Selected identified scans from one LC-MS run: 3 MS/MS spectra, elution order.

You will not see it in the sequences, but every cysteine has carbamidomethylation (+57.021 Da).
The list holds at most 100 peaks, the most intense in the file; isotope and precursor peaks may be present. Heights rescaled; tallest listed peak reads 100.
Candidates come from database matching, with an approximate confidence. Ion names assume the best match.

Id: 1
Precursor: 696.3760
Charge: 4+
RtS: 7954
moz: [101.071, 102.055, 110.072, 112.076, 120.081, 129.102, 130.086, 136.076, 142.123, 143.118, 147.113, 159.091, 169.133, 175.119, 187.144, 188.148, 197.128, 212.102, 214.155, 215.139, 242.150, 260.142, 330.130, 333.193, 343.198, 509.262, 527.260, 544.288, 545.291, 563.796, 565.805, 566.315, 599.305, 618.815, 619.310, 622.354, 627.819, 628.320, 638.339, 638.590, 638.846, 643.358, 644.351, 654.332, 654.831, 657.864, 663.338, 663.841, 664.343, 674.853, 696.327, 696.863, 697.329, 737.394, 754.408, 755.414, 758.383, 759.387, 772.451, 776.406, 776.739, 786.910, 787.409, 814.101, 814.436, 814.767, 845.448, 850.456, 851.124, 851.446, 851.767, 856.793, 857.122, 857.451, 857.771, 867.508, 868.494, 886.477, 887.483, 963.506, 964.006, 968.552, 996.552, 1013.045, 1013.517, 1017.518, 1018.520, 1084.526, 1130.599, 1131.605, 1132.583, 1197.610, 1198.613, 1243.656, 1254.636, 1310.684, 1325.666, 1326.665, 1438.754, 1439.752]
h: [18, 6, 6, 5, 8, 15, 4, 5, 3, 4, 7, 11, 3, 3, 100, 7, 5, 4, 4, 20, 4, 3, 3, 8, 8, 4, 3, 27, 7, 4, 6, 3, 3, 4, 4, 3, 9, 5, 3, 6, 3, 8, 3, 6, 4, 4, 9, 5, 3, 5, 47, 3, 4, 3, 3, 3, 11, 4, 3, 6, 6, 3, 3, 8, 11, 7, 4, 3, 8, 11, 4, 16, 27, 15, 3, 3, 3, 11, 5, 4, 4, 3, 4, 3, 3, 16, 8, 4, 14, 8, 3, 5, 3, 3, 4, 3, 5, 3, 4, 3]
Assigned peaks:
- 101.07: Q immonium
- 102.06: E immonium
- 129.10: y1-H2O
- 130.09: y1-NH3
- 147.11: y1
- 159.09: W immonium
- 187.14: a2
- 188.15: a2 M+1
- 197.13: b2-H2O
- 212.10: int(PN)
- 214.16: int(LQ-CO)
- 215.14: b2
- 242.15: int(LQ)
- 260.14: int(MK)
- 330.13: int(EEA)
- 333.19: y2
- 343.20: b3
- 509.26: y8++
- 527.26: y4-NH3
- 544.29: y4
- 545.29: y4 M+1
- 565.81: y9++
- 643.36: y5
- 657.86: y11++
- 758.38: y6
- 759.39: y6 M+1
- 776.41: y19+++
- 776.74: y19+++ M+1
- 786.91: y13++
- 787.41: y13++ M+1
- 814.10: y20+++
- 814.44: y20+++ M+1
- 814.77: y20+++ M+2
- 856.79: y21+++
- 857.12: y21+++ M+1
- 857.45: y21+++ M+2
- 886.48: y7
- 887.48: y7 M+1
- 968.55: b8
- 1013.05: b17++
- 1017.52: y8
- 1018.52: y8 M+1
- 1130.60: y9
- 1131.61: y9 M+1
Assignment: TLQILRENLEEEAIIMKDVPNWK
ID confidence: firm
Other candidates: n/a
Mods: none | Protein: NADH dehydrogenase [ubiquinone] 1 alpha subcomplex subunit 13 (Ndufa13, Q9ERS2) | Protein's organism: Mus musculus | Order not shown by the fragments: T1-L2, L5-N8, L9-E10, A13-I14, P20-N21

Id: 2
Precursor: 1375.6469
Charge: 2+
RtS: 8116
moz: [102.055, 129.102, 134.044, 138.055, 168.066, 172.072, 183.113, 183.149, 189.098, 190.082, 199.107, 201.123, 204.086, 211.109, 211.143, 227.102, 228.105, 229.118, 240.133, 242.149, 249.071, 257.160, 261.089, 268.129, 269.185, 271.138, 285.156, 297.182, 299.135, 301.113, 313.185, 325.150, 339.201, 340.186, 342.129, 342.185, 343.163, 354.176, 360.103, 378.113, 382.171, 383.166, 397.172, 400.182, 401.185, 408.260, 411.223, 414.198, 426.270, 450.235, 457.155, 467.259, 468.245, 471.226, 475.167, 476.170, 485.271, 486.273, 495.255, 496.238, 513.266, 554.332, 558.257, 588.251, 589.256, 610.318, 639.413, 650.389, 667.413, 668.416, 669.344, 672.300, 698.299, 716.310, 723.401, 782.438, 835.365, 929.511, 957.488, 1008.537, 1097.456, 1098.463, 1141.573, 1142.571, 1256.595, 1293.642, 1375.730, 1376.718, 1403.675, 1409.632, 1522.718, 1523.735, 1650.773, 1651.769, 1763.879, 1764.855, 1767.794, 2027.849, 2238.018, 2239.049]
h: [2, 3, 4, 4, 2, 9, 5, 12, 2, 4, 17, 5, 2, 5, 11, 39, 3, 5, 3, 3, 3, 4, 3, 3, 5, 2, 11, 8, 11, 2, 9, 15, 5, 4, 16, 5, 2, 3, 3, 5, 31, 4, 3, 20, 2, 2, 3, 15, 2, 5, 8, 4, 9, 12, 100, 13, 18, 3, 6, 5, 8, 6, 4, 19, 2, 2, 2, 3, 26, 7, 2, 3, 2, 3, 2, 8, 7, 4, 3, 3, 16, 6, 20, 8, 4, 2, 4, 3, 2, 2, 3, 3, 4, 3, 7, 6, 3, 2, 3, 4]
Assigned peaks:
- 102.06: a1
- 134.04: y1
- 172.07: int(NG)
- 183.15: int(LP-CO)
- 199.11: int(PE-CO)
- 201.12: a2
- 211.11: b2-H2O
- 211.14: int(LP)
- 227.10: int(PE)
- 228.11: int(PE) M+1
- 229.12: b2
- 242.15: int(IQ)
- 249.07: y2
- 261.09: int(ME)
- 271.14: int(VNG)
- 285.16: int(NGL)
- 313.19: int(PSK)
- 325.15: b3-H2O
- 339.20: int(QLP)
- 340.19: int(LPE)
- 342.13: int(PED)
- 342.19: int(PIM)
- 343.16: b3
- 360.10: y3-H2O
- 378.11: y3
- 382.17: b4-H2O
- 400.18: b4
- 401.19: b4 M+1
- 426.27: int(PSKI)
- 457.16: y4-H2O
- 468.25: int(QLPE)
- 471.23: int(PIME)
- 475.17: y4
- 476.17: y4 M+1
- 485.27: a5
- 486.27: a5 M+1
- 495.26: b5-H2O
- 496.24: b5-NH3
- 513.27: b5
- 554.33: int(PSKIQ)
- 558.26: int(PIMES)
- 588.25: y5
- 589.26: y5 M+1
- 610.32: b6
- 667.41: int(PSKIQL)
- 668.42: int(PSKIQL) M+1
- 672.30: int(PIMESN)
- 698.30: y6-H2O
- 716.31: y6
- 723.40: b7
- 957.49: y8
- 1141.57: y10
- 1142.57: y10 M+1
- 1256.60: y11
- 1403.68: y12
- 1767.79: y15
- 2238.02: y19
Assignment: EVNGLPIMESNYFDPSKIQLPEDD
ID confidence: firm
Other candidates: n/a
Mods: none | Protein: NADH dehydrogenase [ubiquinone] 1 beta subcomplex subunit 11, mitochondrial (Ndufb11, O09111) | Protein's organism: Mus musculus | Order not shown by the fragments: E1-V2, M8-E9, S10-Y12, P15-S16, K17-I18

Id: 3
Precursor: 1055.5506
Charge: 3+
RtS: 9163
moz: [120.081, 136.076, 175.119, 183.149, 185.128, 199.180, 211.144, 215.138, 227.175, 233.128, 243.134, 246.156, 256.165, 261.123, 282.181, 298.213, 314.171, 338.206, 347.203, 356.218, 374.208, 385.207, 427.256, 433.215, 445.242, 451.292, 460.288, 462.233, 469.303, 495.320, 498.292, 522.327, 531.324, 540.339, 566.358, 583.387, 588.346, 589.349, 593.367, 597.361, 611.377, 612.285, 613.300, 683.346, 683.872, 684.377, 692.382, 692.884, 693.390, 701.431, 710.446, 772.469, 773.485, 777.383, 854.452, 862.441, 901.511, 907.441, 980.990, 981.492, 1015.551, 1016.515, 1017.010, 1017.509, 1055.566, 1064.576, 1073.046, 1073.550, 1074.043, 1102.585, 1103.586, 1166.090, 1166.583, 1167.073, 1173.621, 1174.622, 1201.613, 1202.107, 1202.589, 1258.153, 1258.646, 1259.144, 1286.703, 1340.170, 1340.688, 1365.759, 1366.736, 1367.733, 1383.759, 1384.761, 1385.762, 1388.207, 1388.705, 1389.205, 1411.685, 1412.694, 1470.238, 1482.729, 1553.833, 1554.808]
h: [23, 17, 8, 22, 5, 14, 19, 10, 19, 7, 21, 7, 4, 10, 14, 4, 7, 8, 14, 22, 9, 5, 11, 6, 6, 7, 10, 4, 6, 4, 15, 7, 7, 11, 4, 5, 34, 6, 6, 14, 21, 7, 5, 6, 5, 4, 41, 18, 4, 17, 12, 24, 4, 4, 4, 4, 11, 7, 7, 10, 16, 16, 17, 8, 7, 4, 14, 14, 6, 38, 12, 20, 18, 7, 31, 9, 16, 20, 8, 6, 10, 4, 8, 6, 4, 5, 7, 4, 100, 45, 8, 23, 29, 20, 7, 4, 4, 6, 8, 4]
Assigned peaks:
- 120.08: F immonium
- 136.08: Y immonium
- 175.12: y1
- 199.18: a2
- 227.18: b2
- 374.21: int(LYP)
- 433.22: y4
- 445.24: int(PYLA)
- 612.29: int(YYVW)
- 907.44: y15++
- 980.99: y16++
- 981.49: y16++ M+1
- 1016.52: y17++
- 1017.01: y17++ M+1
- 1017.51: y17++ M+2
- 1073.05: y18++
- 1073.55: y18++ M+1
- 1074.04: y18++ M+2
- 1166.09: y19++
- 1166.58: y19++ M+1
- 1201.61: y20++
- 1202.11: y20++ M+1
- 1258.15: y21++
- 1258.65: y21++ M+1
- 1259.14: y21++ M+2
- 1366.74: b22++
- 1388.21: y23++
- 1388.71: y23++ M+1
- 1389.21: y23++ M+2
Assignment: LLYPYLAWLAFATVLNYYVWRDNSGR
ID confidence: good
Other candidates: n/a
Mods: none | Protein: Translocator protein (Tspo, P50637) | Protein's organism: Mus musculus | Order not shown by the fragments: P4-Y5, A12-D22, N23-G25

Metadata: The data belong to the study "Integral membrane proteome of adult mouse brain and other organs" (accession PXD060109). The biological material was derived from Mus musculus. Sample details: genotype: wild type; material: heart; extract: integral membrane fraction (carbonate-extracted); time: adult. The proteins were cleaved with trypsin.